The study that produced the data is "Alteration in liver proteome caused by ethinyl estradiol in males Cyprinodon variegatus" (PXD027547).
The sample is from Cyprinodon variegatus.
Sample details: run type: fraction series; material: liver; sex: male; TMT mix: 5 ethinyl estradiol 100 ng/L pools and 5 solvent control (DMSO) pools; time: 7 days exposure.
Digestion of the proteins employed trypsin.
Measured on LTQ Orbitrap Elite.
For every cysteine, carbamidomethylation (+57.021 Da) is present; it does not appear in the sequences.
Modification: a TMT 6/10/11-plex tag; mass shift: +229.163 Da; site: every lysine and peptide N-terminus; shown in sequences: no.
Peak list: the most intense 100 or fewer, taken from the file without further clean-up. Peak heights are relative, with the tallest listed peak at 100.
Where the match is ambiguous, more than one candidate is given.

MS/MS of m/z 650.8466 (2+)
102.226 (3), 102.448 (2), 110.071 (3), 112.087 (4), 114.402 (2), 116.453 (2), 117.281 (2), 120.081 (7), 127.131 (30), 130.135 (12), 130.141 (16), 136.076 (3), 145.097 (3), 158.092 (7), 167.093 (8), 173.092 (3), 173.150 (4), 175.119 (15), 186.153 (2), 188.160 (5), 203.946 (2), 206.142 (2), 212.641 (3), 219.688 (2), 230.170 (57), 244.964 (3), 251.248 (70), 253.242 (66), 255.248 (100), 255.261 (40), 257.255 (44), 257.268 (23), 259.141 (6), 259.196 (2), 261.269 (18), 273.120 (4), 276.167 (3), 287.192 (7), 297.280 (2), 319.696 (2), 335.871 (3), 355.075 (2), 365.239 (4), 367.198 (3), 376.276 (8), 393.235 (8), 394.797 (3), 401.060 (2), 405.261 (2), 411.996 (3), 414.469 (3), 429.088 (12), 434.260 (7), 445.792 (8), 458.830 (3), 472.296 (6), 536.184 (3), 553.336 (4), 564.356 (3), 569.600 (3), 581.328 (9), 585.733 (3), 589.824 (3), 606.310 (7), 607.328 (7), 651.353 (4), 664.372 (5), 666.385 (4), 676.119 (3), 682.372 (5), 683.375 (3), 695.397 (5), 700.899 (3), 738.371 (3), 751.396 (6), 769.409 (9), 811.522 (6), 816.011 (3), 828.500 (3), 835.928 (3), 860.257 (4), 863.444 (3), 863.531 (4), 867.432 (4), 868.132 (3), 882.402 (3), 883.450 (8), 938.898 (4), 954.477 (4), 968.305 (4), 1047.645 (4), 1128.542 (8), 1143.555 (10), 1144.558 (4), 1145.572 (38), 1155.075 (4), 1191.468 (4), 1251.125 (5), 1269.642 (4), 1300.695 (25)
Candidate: GFFTSNAATR (90%)
Modifications: only the fixed ones
Molecular formula: C55[13C]4H90N15[15N]O17
Share of listed intensity explained: 24%
Precursor neutral mass: 1299.679 Da
What each peak is: {"112.087": "immonium R-NH3", "120.081": "immonium F", "127.131": "tag reporter", "130.135": "tag reporter", "130.141": "tag reporter", "158.092": "y1-NH3", "175.119": "y1", "230.170": "cleaved tag", "259.141": "y2-NH3", "259.196": "a1", "276.167": "y2", "287.192": "b1", "434.260": "b2", "553.336": "a3", "581.328": "b3", "664.372": "b4-H2O", "682.372": "b4", "683.375": "b4 iso1", "751.396": "b5-H2O", "769.409": "b5", "867.432": "y8", "883.450": "b6"}